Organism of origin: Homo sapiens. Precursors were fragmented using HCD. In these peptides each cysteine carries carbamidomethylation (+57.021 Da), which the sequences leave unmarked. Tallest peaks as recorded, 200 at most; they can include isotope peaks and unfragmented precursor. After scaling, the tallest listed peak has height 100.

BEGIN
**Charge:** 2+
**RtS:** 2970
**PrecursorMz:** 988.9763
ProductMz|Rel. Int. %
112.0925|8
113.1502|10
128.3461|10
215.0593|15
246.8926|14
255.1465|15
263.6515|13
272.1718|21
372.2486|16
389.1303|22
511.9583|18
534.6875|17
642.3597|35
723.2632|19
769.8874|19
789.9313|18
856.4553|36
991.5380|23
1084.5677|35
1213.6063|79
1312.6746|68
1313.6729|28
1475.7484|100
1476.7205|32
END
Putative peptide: DADSLYVEEVDVGEIAPR (90%)
Error: +0.3 ppm; Explained intensity: 65%; Cleavages seen: 8 of 17; Protein: Aminoacyl tRNA synthase complex-interacting multifunctional protein 1 (AIMP1, Q12904); Location: 170-187; Taxon: Homo sapiens; Residues the ladder does not order: D1-S4, E9-V10, D11-V12, G13-A16, P17-R18
Identified fragments: 272.17: y2, 642.36: y6, 856.46: y8, 1084.57: y10, 1213.61: y11, 1312.67: y12, 1475.75: y13, 389.13: b4, 255.15: y2-NH3, 1313.67: y12 13C